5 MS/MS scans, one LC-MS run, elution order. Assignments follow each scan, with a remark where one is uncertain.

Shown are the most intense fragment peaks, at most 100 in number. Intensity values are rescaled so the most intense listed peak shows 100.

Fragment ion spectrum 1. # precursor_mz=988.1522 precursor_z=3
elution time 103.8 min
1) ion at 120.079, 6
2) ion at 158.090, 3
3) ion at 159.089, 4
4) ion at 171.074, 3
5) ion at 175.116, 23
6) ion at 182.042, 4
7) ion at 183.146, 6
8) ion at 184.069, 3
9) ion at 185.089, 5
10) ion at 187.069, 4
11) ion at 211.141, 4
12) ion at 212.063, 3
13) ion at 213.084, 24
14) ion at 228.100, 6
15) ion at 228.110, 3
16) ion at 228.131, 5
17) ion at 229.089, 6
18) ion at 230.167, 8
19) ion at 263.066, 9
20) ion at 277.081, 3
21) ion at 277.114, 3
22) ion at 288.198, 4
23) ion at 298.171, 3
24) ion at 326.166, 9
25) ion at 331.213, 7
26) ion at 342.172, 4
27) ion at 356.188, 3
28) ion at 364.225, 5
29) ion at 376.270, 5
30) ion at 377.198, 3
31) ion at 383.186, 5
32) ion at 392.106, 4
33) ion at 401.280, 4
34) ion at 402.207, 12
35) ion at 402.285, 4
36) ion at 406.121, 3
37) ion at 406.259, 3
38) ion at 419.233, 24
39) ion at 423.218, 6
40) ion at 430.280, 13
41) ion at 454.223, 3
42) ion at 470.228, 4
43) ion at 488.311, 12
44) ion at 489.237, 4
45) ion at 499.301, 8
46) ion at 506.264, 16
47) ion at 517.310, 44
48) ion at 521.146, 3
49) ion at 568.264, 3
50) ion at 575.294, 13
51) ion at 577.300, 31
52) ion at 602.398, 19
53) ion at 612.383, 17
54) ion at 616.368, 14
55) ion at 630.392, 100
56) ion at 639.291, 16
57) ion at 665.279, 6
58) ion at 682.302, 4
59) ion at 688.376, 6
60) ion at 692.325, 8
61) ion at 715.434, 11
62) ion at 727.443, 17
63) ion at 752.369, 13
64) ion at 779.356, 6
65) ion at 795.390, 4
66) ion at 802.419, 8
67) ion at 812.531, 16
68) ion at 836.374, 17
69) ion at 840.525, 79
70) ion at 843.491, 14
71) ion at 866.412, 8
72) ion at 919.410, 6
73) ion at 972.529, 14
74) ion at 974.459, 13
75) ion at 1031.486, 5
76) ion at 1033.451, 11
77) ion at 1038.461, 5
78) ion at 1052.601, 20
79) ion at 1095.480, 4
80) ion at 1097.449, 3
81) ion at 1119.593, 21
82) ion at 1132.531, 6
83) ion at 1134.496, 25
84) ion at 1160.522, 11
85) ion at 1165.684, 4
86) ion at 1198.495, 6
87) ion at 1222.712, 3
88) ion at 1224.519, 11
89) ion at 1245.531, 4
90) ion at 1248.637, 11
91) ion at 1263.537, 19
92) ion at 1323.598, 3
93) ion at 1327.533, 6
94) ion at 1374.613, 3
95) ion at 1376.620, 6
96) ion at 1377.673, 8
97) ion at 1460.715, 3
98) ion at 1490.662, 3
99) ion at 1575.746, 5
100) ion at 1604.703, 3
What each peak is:
175.116	y1 +R
419.233	y3 +PF
506.264	y4 +S
577.300	y5 +A
692.325	y6 +D
779.356	y7 +S
836.374	y8 +G
1097.449	y10 +NM[Oxidation]
1198.495	y11 +T
1327.533	y12 +E
331.213	b1 +[TMT6plex]-T
430.280	b2 +V
517.310	b3 +S
630.392	b4 +L
727.443	b5 +P
840.525	b6 +L
1052.601	b8 +PD
1165.684	b9 +L
1222.712	b10 +G
158.090	y1-NH3
402.207	y3-NH3
489.237	y4-NH3
919.410	y9-CH4SO
1033.451	y10-CH4SO
1134.496	y11-CH4SO
1263.537	y12-CH4SO
1376.620	y13-CH4SO
1490.662	y14-CH4SO
1604.703	y15-CH4SO
499.301	b3-H2O
612.383	b4-H2O
402.285	a2
602.398	a4
812.531	a6
183.146	internal LP-CO
185.089	internal SP
187.069	internal DA
211.141	internal LP
213.084	internal PD
228.131	internal NL
229.089	internal NN
298.171	internal SLP
326.166	internal LPD
342.172	internal NNL
356.188	internal LGAN
383.186	internal PDLG
423.218	internal PLPD
454.223	internal PDLGA
568.264	internal PDLGAN
120.079	imm. F
230.167	cleaved tag
Peptide candidates: {"[TMT6plex]-TVSLPLPDLGANNLETNM[Oxidation]GSDASPFR via the M+1 peak": "90%"}
Calculated mass: 2960.4752 Da; Intensity explained: 67%; Order taken from the database: P7-D8, A11-L14, N17-M18, P24-F25

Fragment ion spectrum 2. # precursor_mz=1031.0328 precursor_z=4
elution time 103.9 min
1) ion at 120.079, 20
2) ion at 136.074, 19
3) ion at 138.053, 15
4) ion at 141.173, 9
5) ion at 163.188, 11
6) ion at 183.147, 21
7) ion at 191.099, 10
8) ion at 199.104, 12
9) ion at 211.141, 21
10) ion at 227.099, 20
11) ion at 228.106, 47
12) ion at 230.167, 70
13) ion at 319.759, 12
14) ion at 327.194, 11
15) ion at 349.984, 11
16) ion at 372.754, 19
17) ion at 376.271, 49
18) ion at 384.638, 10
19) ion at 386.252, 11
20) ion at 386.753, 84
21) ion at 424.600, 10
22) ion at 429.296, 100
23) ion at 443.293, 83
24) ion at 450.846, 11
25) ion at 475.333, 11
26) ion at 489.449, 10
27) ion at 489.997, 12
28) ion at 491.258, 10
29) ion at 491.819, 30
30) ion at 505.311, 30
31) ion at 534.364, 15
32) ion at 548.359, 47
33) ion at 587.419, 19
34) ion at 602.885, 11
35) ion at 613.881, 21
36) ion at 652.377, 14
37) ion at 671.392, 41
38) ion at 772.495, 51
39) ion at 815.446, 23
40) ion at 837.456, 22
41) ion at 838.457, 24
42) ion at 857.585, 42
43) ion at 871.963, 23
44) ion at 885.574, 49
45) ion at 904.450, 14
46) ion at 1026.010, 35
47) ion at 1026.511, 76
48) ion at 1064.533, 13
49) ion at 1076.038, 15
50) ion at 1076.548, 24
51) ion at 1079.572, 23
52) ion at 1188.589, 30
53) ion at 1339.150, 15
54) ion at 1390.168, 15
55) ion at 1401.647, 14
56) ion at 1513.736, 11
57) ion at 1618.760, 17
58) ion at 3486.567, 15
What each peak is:
376.271	y1 +K[TMT6plex]
505.311	y2 +E
652.377	y3 +F
837.456	y5 +AN
1079.572	y7 +LE
1026.010	y15^2
1188.589	y18^2 +PEV
587.419	b1 +[TMT6plex]-K[TMT6plex]
772.495	b3 +AN
386.753	b3^2
885.574	b4 +I
443.293	b4^2
491.819	b5^2 +P
548.359	b6^2 +I
613.881	b7^2 +M
671.392	b8^2 +D
871.963	b12^2
857.585	a4
183.147	internal IP-CO
199.104	internal PE-CO
211.141	internal IP
227.099	internal PE
120.079	imm. F
230.167	cleaved tag
838.457	y5 iso1
1026.511	y15^2 iso1
Peptide candidates: {"[TMT6plex]-K[TMT6plex]ANIPIMDTGENPEVPFPRDMIDLEANFEK[TMT6plex] via the M+3 peak": "90%"}
Calculated mass: 4117.1473 Da; Intensity explained: 63%; Order taken from the database: A2-N3, T9-N12, P13-V15, P16-D23, L24-E25, A26-N27

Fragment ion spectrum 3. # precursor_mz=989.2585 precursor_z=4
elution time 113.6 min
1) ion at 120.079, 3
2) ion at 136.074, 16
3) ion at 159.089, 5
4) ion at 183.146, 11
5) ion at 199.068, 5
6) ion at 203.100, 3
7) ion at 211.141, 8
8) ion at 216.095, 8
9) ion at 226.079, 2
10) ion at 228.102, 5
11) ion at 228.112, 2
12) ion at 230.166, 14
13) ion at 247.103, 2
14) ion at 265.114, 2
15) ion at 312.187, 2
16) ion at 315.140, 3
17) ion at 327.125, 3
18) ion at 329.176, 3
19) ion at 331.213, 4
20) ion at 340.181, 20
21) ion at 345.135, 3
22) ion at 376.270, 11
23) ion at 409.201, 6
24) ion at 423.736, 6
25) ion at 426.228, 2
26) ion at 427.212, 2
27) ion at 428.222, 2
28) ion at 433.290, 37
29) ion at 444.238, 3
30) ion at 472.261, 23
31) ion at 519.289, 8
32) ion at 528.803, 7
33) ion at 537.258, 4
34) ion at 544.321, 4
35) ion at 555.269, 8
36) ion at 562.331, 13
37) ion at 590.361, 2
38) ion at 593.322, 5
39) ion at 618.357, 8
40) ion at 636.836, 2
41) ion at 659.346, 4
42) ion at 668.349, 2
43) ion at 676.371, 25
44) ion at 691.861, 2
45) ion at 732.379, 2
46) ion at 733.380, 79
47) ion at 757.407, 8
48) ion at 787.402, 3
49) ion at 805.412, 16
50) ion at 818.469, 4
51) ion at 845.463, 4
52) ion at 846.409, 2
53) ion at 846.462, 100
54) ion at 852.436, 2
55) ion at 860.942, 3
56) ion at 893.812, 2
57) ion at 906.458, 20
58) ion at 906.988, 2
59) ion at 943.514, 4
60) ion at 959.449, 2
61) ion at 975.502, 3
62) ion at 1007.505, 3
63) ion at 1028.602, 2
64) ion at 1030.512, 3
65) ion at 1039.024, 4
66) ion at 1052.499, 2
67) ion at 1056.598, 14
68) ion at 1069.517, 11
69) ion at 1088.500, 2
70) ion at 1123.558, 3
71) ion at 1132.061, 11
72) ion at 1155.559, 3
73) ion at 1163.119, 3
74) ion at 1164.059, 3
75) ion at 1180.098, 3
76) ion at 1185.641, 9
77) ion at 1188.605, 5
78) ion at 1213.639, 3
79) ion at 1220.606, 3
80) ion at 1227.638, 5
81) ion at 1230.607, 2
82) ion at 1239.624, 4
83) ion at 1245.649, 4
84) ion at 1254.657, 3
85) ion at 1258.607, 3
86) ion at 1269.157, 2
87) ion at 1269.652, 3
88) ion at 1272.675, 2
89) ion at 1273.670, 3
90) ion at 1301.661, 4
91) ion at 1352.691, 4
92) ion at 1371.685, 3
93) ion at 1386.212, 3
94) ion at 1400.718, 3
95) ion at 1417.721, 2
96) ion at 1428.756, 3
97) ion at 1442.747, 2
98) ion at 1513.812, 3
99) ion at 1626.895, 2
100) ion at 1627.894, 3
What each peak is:
376.270	y1 +K[TMT6plex]
433.290	y2 +G
562.331	y3 +E
676.371	y4 +N
805.412	y5 +E
906.458	y6 +T
1069.517	y7 +Y
1239.624	y9 +GL
1164.059	y17^2
1220.606	y18^2 +L
331.213	b1 +[TMT6plex]-T
519.289	b3 +ST
618.357	b4 +V
733.380	b5 +D
846.462	b6 +L
943.514	b7 +P
1056.598	b8 +I
1185.641	b9 +E
1272.675	b10 +S
1400.718	b11 +Q
1513.812	b12 +L
1626.895	b13 +L
1163.119	b18^2
1227.638	b19^2 +E
1386.212	b22^2 +M[Oxidation]LG
1442.747	b23^2 +L
544.321	y3-H2O
659.346	y4-NH3
787.402	y5-H2O
1052.499	y7-NH3
668.349	y10-NH3^2
1132.061	y17-CH4SO^2
1155.559	y17-NH3^2
1188.605	y18-CH4SO^2
1254.657	b10-H2O
590.361	a4
818.469	a6
1028.602	a8
183.146	internal LP-CO
211.141	internal LP
216.095	internal SQ
247.103	internal YT-H2O
265.114	internal YT
315.140	internal WQ
327.125	internal ESQ-H2O
329.176	internal SQL
340.181	internal PIE
345.135	internal ESQ
427.212	internal PIES
428.222	internal LWQ
555.269	internal PIESQ
136.074	imm. Y
159.089	imm. W
230.166	cleaved tag
1273.670	b10 iso1
1627.894	b13 iso1
Peptide candidates: {"[TMT6plex]-TSTVDLPIESQLLWQLDREM[Oxidation]LGLYTENEGK[TMT6plex] via the M+1 peak": "99%"}
Calculated mass: 3952.0545 Da; Intensity explained: 77%; Order taken from the database: S2-T3, W14-R18, M20-L21

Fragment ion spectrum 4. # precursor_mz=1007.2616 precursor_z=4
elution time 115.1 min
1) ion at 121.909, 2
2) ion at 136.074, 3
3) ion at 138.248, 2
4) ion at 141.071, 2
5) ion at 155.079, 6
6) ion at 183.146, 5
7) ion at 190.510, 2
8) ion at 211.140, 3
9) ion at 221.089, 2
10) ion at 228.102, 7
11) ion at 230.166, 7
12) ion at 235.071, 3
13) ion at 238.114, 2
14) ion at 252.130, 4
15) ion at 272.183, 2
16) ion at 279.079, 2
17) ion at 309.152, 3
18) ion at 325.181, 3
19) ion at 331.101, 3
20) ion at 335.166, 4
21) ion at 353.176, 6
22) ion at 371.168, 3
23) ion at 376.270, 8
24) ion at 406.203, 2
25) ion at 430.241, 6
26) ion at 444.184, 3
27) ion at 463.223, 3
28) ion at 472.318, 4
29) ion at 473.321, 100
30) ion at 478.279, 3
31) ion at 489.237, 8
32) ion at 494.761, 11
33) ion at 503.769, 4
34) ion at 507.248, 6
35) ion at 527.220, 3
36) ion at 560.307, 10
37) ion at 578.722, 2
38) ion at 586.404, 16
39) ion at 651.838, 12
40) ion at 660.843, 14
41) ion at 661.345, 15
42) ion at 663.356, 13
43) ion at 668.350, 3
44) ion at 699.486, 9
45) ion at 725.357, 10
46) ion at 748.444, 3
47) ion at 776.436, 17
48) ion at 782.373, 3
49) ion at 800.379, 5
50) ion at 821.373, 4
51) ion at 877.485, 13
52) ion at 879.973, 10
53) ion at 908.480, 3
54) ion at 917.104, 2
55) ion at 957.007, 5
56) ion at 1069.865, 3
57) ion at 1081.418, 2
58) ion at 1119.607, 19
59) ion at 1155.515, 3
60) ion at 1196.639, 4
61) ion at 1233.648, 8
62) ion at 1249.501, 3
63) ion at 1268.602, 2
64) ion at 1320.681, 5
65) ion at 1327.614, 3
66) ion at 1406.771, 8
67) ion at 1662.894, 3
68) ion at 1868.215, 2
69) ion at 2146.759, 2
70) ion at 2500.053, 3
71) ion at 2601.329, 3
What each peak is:
376.270	y1 +K[TMT6plex]
473.321	y2 +P
586.404	y3 +I
699.486	y4 +L
1196.639	y8
1406.771	y10 +PI
879.973	y14^2
908.480	y15^2 +G
957.007	y16^2 +P
478.279	b2 +[TMT6plex]-FT
663.356	b4 +AN
776.436	b5 +I
877.485	b6 +T
1119.607	b8 +EL
1233.648	b9 +N
1320.681	b10 +S
748.444	a5
155.079	internal PG
183.146	internal PI-CO
211.140	internal PI
252.130	internal PGP
279.079	internal MM[Oxidation]
309.152	internal GPPG
353.176	internal PPGT
371.168	internal PIC[Carbamidomethyl]
406.203	internal PGPPG
507.248	internal PGPPGT
136.074	imm. Y
230.166	cleaved tag
Peptide candidates: {"[TMT6plex]-FTANITELNSMM[Oxidation]LSTAAAPGPPGTPIC[Carbamidomethyl]SSYLIPK[TMT6plex] via the M+1 peak": "50%", "[TMT6plex]-FTANITELNSM[Oxidation]MLSTAAAPGPPGTPIC[Carbamidomethyl]SSYLIPK[TMT6plex] via the M+1 peak": "40%"}
Same sequence; the site is what is uncertain.

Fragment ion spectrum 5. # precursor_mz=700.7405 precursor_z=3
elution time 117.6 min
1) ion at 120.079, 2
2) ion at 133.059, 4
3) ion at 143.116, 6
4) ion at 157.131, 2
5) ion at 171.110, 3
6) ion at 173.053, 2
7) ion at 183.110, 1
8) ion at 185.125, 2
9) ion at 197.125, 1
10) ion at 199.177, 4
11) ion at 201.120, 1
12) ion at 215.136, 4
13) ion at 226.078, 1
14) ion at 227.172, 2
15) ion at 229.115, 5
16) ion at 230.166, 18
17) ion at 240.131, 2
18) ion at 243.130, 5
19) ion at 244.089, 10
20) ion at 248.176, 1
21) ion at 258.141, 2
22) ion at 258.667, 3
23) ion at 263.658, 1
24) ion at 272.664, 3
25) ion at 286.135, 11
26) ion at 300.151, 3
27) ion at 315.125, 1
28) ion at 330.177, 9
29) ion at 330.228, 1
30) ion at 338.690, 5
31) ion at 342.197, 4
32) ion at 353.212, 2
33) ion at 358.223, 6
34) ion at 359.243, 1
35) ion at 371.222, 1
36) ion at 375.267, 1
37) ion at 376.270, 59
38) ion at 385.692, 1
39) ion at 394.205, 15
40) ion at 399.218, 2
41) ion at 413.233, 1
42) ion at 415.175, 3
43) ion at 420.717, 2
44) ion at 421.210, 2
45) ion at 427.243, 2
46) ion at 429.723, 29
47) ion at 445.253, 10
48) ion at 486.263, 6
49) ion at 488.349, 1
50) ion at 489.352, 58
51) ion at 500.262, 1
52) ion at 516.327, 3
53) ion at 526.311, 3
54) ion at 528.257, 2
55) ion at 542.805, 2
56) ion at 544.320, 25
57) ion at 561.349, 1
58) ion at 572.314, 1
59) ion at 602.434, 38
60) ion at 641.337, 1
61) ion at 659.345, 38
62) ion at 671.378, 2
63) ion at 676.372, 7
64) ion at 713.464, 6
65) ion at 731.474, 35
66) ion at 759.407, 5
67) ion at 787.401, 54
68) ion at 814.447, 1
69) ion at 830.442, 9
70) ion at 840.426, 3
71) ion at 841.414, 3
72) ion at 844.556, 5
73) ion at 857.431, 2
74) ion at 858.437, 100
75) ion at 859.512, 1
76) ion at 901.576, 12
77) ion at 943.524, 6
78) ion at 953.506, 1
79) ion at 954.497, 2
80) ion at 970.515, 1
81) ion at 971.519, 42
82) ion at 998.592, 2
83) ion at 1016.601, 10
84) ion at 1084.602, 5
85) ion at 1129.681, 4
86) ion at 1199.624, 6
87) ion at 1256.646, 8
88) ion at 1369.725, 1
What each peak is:
376.270	y1 +K[TMT6plex]
489.352	y2 +L
602.434	y3 +L
731.474	y4 +E
844.556	y5 +L
901.576	y6 +G
1016.601	y7 +N[Deamidated]
1129.681	y8 +L
358.223	b1 +[TMT6plex]-Q
445.253	b2 +S
544.320	b3 +V
659.345	b4 +D
787.401	b5 +Q
858.437	b6 +A
971.519	b7 +L
1084.602	b8 +L
1199.624	b9 +N[Deamidated]
1256.646	b10 +G
1369.725	b11 +L
359.243	y1-NH3
713.464	y4-H2O
998.592	y7-H2O
427.243	b2-H2O
526.311	b3-H2O
641.337	b4-H2O
840.426	b6-H2O
841.414	b6-NH3
953.506	b7-H2O
954.497	b7-NH3
330.228	a1
516.327	a3
759.407	a5
830.442	a6
943.524	a7
143.116	internal GL-CO
157.131	internal AL-CO
171.110	internal GL
173.053	internal N[Deamidated]G
185.125	internal AL
199.177	internal LL-CO
201.120	internal LN[Deamidated]-CO
215.136	internal LE-CO
227.172	internal LL
229.115	internal LN[Deamidated]
243.130	internal LE
244.089	internal DQ
286.135	internal LN[Deamidated]G
300.151	internal GLE
315.125	internal DQA
342.197	internal LLN[Deamidated]
399.218	internal LLN[Deamidated]G
413.233	internal ALLN[Deamidated]
415.175	internal N[Deamidated]GLE
230.166	cleaved tag
Peptide candidates: {"[TMT6plex]-QSVDQALLN[Deamidated]GLELLK[TMT6plex]": "99%"}
Calculated mass: 2099.2244 Da; Intensity explained: 85%; Order taken from the database: none

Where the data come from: The sample is from Mus musculus. Conditions of this sample: run type: fraction series; material: striatum; mixed conditions: vehicle + L-dopa and sitagliptin + L-dopa; fraction: fraction 05. Enzyme: trypsin. The instrument was Orbitrap Exploris 240, and the fragmentation method was HCD.